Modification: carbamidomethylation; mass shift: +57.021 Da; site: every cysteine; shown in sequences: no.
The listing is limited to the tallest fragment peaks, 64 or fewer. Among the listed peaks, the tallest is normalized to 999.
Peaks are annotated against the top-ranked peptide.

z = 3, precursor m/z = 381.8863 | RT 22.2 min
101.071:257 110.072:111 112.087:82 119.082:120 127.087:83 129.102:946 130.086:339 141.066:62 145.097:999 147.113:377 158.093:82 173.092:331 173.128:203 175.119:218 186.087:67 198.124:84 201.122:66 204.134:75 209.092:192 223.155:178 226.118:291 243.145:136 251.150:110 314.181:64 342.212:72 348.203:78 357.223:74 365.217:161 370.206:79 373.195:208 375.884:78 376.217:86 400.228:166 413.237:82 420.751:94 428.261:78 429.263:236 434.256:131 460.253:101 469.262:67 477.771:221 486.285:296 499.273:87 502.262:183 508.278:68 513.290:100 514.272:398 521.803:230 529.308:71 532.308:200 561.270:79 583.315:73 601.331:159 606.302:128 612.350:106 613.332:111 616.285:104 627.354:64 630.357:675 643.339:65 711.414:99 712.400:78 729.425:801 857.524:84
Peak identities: imm(R-NH3) = 112.087, y1-H2O+ = 129.102, y1-NH3+ = 130.086, a2+ = 145.097, y1+ = 147.113, internal AN-CO = 158.093, b2+ = 173.092, internal VT-CO = 173.128, internal AN = 186.087, internal VT = 201.122, internal NK = 243.145, internal ANK = 314.181, internal NKV = 342.212, y9+++ = 348.203, internal VTR = 357.223, y6++ = 365.217, precursor-H2O+++ = 375.884, precursor-H2O+++ iso1 = 376.217, y7-NH3++ = 420.751, y7++ = 429.263, y8-NH3++ = 477.771, y8++ = 486.285, b9++ = 499.273, y9-NH3++ = 513.290, y9++ = 521.803, y4+ = 529.308, y5-H2O+ = 612.350, y5-NH3+ = 613.332, y5+ = 630.357, y6-H2O+ = 711.414, y6-NH3+ = 712.400, y6+ = 729.425, y7+ = 857.524
Candidate: TANKVTRPEK (99%)
Mods: none; Formula: C48H86N16O16; Theoretical neutral mass: 1142.6408 Da; Precursor mass error: -3.2 ppm; Bonds covered: 7 of 9; Measured neutral mass: 1142.637 Da; Residues whose order the peaks leave open: R7-E9

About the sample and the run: organism=Homo sapiens. Conditions of this sample: material: cell line; strain: PEO1. Digestion of the proteins employed trypsin. Fragmentation was done with HCD.